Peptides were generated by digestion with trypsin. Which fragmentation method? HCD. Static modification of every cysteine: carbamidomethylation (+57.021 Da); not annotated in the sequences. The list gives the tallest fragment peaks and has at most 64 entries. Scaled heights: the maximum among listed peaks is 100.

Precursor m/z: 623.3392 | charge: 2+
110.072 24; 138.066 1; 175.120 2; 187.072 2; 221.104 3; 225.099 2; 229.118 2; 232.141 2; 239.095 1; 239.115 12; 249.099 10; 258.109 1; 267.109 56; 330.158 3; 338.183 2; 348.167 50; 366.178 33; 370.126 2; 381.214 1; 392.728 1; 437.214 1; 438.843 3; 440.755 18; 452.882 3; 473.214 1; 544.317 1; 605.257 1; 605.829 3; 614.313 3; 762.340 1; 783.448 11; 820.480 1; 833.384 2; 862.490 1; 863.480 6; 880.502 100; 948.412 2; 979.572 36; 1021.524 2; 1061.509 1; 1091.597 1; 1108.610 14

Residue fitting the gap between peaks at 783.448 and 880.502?
Here the gap is 97.054, a match for proline (P) with its residue mass of 97.053.

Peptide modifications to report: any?
None to report.

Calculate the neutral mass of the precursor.
In daltons, 1244.664, from (m/z − 1.00728) × 2.

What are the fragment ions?
  175.120 y1
  232.141 y2
  783.448 y7
  880.502 y8
  440.755 y8++
  979.572 y9
  1108.610 y10
  267.109 b2
  366.178 b3
  863.480 y8-NH3
  1091.597 y10-NH3
  249.099 b2-H2O
  348.167 b3-H2O
  239.115 a2
  338.183 a3
  229.118 int. EV
  437.214 int. PPNQ
  110.072 immonium H

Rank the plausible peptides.
HEVPPNQIVGR (near certain, 99%)

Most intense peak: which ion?
m/z 880.502: y8, the last 8 residues (PPNQIVGR), charge 1+.

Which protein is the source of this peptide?
Putative ATP-dependent RNA helicase DHX57 (DHX57, Q6P158), residues 323 to 333.

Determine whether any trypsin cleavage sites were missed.
Count: 0.

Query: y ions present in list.
y1, y2, y7, y8, y9 and y10.